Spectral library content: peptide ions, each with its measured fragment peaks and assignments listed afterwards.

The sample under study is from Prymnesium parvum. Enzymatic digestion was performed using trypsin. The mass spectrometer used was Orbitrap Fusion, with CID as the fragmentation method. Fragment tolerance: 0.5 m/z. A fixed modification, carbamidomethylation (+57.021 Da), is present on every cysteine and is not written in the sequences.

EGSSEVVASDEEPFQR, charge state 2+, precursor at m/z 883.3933
413.06 9
454.18 11
472.12 12 b5-18
482.61 20
547.26 100 y4
566.53 10
571.42 18
589.13 19 b6
602.74 12
618.13 14
618.79 16
621.24 9
624.06 9
670.28 41 b7-18
674.24 9
676.39 10 y5
688.32 26 b7
694.87 11
725.16 11
741.29 17 b8-18
741.65 9
744.28 10
747.41 12
759.41 22 b8
764.21 13
788.40 12
794.38 11
800.85 9
805.11 22
809.87 17
819.32 12
827.74 11
828.52 12
834.26 11
843.59 14
853.37 16
855.65 13
864.83 20
865.47 45
865.93 21
870.43 11
873.98 20
874.51 21 p-18(2+)
920.26 11 y7
920.58 11
961.34 9 b10
969.50 9
980.24 13
981.33 13
1007.43 77 y8
1022.23 10
1060.53 11
1078.44 91 y9
1144.47 23
1177.54 71 y10
1219.47 50 b12
1236.65 10
1253.68 15
1276.50 12 y11
1354.54 9
1425.95 9
1445.91 9
1538.70 11
1591.61 10 b15
Match probability: 99%

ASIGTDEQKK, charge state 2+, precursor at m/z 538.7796
175.12 5
187.12 4
203.04 4
218.20 3
226.16 5
234.11 4
244.14 3 a3
245.18 6
246.21 4
254.17 6 b3-18
262.15 11
263.12 8
278.14 3
294.13 4
303.25 5
304.11 3
310.14 4
311.14 3
322.12 4
329.03 3
365.19 4
375.23 6
387.08 3
392.35 3
393.08 14
403.19 6
403.64 3
410.11 5
411.40 3
451.28 3
459.74 17 y8(2+)
460.21 10
468.31 3
473.22 4
475.30 11
481.17 3
485.36 3
495.18 4
497.21 3
503.27 5
503.83 4
504.24 6
505.27 3
508.25 3
512.16 4
517.36 3
521.25 100
522.14 29
529.72 23
530.26 38 p-18(2+)
532.34 9 y4
533.00 4
647.40 4 y5
706.71 9
707.31 10
746.38 3
748.28 4
805.46 24 y7
806.27 8 y7 M+1
806.59 9
863.50 7
918.49 4 y8
930.44 5 b9
931.45 3 b9 M+1
Match probability: 99%

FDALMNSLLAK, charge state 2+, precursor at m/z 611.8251
217.04 10
218.13 16 y2
219.18 4
235.11 16 a2
236.24 4
263.11 40 b2
264.13 22
265.16 6
300.19 6
331.20 19 y3
332.31 10
334.19 49 b3
335.22 24
336.11 6
401.18 16
402.25 13
403.21 5
419.25 26 a4
420.23 18
421.17 4
429.31 4 b4-18
444.28 6 y4
445.24 4
447.19 27 b4
448.20 19
449.28 9
481.25 4
481.77 6
531.34 11 y5
532.39 7
533.31 4
552.18 4
561.23 3 b5-17
578.25 7 b5
579.28 12
580.26 11
581.37 4
603.92 46
604.50 12
645.46 31 y6
646.42 25
647.45 20
693.40 4
694.27 4
776.50 26 y7
777.43 57
778.42 100
779.49 22
876.36 5
890.59 28
891.55 42
892.48 8 b8
893.41 6
894.42 9
960.51 7 y9
961.54 22
962.54 54
963.52 12
990.39 5
990.76 3
1007.57 10
1077.62 13
1078.44 8
1078.76 6
Match probability: 99%

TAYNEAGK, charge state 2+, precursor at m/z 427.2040
136.12 4 imm(Y)
143.16 5
145.13 22 a2
147.12 3 y1
171.10 4
173.13 35 b2
174.11 3
175.12 6
204.22 5 y2
217.12 3
237.12 2
291.23 3
304.20 3
318.09 4
318.58 3
319.17 12 b3-17
319.74 5
322.61 2
323.13 9
335.57 2
336.14 4 b3
341.19 3
344.20 3
358.19 3
358.67 5
359.19 5
363.31 2
368.12 4
392.19 2
393.16 2
399.25 3
400.07 4
400.67 2
404.23 3 y4
409.25 9
409.71 6
410.31 8
410.62 4
418.21 25 p-18(2+)
418.71 55
419.26 6
421.72 2
518.24 9 y5
519.21 4 y5 M+1
537.18 2
545.29 12
546.24 8
564.26 4
566.22 3
618.33 4
635.19 3
636.15 7
636.47 3
637.40 10
644.47 4
645.41 4
646.34 3
680.95 3
681.41 100 y6
682.30 37 y6 M+1
682.86 3
684.40 20
696.31 2
752.25 3
Match probability: 99%

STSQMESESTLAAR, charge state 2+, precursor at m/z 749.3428
246.19 12 y2
317.20 60 y3
318.00 12
318.31 16
430.24 19 y4
459.14 18
478.28 16
482.15 11
518.35 11
531.26 17 y5
535.11 15 b5
536.21 11
547.59 10
587.10 10
605.32 10
612.27 12
618.34 43 y6
619.37 32
629.24 14
637.23 15
646.28 27 b6-18
647.26 25
655.18 11
655.74 25
664.24 27 b6
665.12 18
686.29 24
686.83 10
687.27 15
688.31 21
697.92 10
700.98 11
715.29 12
717.95 23
718.31 32
730.30 16
731.82 24
732.39 82
733.00 11
733.38 19
740.84 100
741.40 33
834.44 44 y8
835.50 58
836.41 13
881.14 11
895.61 11
957.61 10
963.40 21 y9
964.38 25
964.72 21
1042.44 12
1078.70 12
1095.57 34
1096.47 23
1129.48 19
1129.81 11
1164.49 11 b11-17
1182.18 10
1182.61 17
1223.62 14
1235.52 10 b12-17
1254.53 26
1324.63 13
Match probability: 99%